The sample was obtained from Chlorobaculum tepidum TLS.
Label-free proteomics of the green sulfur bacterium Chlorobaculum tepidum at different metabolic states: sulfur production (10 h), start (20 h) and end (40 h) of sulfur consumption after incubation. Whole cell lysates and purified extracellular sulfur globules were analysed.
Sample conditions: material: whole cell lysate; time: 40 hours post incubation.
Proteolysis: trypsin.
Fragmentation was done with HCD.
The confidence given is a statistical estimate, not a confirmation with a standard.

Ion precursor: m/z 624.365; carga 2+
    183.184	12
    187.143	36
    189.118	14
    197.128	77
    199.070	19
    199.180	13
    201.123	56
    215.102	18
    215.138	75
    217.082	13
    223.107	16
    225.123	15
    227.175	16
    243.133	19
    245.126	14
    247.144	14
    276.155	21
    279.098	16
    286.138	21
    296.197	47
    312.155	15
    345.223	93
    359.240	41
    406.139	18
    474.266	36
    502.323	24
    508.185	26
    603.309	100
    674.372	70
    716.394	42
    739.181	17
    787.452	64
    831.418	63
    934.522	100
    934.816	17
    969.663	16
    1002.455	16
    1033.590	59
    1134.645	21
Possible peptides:
1) ITVFLGDLLEK (0.99)
PTMs: none | Formula: C59H98N12O17 | Protein: Glutamine synthetase (glnA, Q8KCK4) | Stretches of unproven order: G6-D7, E10-K11
Identified fragments:
    183.184	12 = ?
    187.143	36 = a2
    189.118	14 = ?
    197.128	77 = b2-H2O
    199.070	19 = ?
    199.180	13 = LL-CO internal
    201.123	56 = TV internal
    215.102	18 = ?
    215.138	75 = b2
    217.082	13 = ?
    223.107	16 = ?
    225.123	15 = LE-H2O internal
    227.175	16 = LL internal
    243.133	19 = LE internal
    245.126	14 = ?
    247.144	14 = VF internal
    276.155	21 = y2
    279.098	16 = ?
    286.138	21 = LGD internal
    296.197	47 = b3-H2O
    312.155	15 = ?
    345.223	93 = ?
    359.240	41 = ?
    406.139	18 = ?
    474.266	36 = ?
    502.323	24 = y4
    508.185	26 = ?
    603.309	100 = ?
    674.372	70 = y6
    716.394	42 = ?
    739.181	17 = ?
    787.452	64 = y7
    831.418	63 = ?
    934.522	100 = y8
    934.816	17 = ?
    969.663	16 = ?
    1002.455	16 = ?
    1033.590	59 = y9
    1134.645	21 = y10